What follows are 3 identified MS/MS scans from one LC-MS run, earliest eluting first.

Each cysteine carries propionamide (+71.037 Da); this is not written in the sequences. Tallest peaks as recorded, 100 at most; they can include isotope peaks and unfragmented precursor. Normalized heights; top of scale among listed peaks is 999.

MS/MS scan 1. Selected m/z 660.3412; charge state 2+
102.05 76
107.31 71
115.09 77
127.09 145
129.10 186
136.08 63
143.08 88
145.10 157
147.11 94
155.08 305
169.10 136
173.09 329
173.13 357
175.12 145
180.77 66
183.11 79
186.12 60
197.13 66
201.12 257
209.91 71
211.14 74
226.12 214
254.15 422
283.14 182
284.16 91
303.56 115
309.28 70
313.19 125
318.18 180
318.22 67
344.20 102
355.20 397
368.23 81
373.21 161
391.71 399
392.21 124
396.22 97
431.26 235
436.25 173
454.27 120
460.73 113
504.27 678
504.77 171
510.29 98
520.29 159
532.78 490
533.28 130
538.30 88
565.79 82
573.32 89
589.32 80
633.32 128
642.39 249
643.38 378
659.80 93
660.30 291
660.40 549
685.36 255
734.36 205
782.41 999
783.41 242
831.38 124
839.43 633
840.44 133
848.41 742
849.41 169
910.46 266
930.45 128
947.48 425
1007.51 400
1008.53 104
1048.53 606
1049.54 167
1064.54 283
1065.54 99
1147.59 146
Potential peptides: {"ATVTVNTSDLGNK": "near certain"}
Fragment ions: 848.41 (y8), 1048.53 (y10), 947.48 (y9), 254.15 (b3-H2O), 355.20 (b4-H2O), 173.09 (b2), 155.08 (b2-H2O), 431.26 (y4), 734.36 (y7), 129.10 (y1-H2O), 318.18 (y3), 849.41 (y8+i), 1049.54 (y10+i), 373.21 (b4), 145.10 (a2), 1147.59 (y11), 633.32 (y6), 930.45 (y9-NH3), 831.38 (y8-NH3), 454.27 (b5-H2O), 147.11 (y1), 565.79 (y11-NH3^2)

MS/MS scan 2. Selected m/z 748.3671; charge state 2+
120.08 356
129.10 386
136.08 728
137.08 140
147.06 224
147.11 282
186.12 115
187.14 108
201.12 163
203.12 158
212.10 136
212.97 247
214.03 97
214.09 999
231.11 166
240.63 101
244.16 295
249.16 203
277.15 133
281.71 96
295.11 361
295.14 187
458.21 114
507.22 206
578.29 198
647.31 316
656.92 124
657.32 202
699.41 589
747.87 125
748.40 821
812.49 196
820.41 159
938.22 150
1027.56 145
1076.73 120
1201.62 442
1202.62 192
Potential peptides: {"FM(+15.99)CSQLPNEVLK": "very likely"}
Fragment ions: 699.41 (y6), 1201.62 (y10), 129.10 (y1-H2O), 295.11 (b2), 120.08 (imm. F), 147.11 (y1), 812.49 (y7), 1202.62 (y10+i), 231.11 (b2-CH4SO), 1027.56 (y9)

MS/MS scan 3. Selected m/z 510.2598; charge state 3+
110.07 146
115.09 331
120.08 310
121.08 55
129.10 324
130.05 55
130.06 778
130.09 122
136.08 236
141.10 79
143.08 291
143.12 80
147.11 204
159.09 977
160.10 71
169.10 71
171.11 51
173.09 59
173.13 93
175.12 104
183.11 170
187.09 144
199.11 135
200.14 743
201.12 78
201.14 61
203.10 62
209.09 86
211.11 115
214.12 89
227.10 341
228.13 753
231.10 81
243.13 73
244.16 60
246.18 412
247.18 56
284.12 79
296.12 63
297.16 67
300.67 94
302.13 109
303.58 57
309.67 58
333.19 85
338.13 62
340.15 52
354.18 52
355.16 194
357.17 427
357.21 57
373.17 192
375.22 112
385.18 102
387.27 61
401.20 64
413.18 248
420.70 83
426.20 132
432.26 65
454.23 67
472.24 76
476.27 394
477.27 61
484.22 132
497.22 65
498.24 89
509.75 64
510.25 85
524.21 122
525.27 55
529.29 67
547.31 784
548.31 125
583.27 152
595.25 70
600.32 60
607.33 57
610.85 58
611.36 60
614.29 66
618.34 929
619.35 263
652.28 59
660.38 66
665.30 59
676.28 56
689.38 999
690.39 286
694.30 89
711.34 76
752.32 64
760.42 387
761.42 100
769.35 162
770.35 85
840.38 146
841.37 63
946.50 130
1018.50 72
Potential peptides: {"NLEPEWAAAATEVK": "near certain"}
Fragment ions: 689.38 (y7), 159.09 (imm. W), 618.34 (y6), 547.31 (y5), 228.13 (b2), 200.14 (a2), 357.17 (b3), 246.18 (y2), 476.27 (y4), 760.42 (y8), 227.10 (internal EP), 115.09 (internal AA-CO), 129.10 (y1-H2O), 143.08 (internal AA), 690.39 (y7+i), 619.35 (y6+i), 413.18 (internal PEW), 147.11 (y1), 373.17 (internal AATE), 769.35 (b6), 583.27 (b5), 840.38 (b7), 199.11 (internal EP-CO), 484.22 (internal PEWA), 946.50 (y9), 548.31 (y5+i), 130.09 (y1-NH3), 211.11 (b2-NH3), 375.22 (y3), 302.13 (internal ATE), 761.42 (y8+i), 300.67 (y6-H2O^2), 214.12 (internal AAA), 209.09 (internal EP-H2O), 770.35 (b6+i), 231.10 (internal TE), 284.12 (internal ATE-H2O), 243.13 (internal LE), 160.10 (imm. W+i), 454.23 (b4), 529.29 (y5-H2O), 401.20 (internal ATEV), 752.32 (b6-NH3), 203.10 (internal TE-CO), 477.27 (y4+i), 201.14 (a2+i), 173.09 (internal AT), 309.67 (y6^2), 357.21 (y3-H2O), 247.18 (y2+i), 340.15 (b3-NH3)

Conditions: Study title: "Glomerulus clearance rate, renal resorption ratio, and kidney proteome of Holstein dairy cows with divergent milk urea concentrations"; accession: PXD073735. Taxon: Bos taurus. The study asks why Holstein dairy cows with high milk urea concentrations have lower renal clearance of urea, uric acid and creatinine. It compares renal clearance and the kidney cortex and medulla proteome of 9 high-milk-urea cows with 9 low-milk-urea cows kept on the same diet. Sample conditions: strain: German Holstein; material: kidney cortex and medulla; medium: total mixed ration, 15% crude protein. The digesting enzyme was trypsin. Data acquired on Q Exactive HF.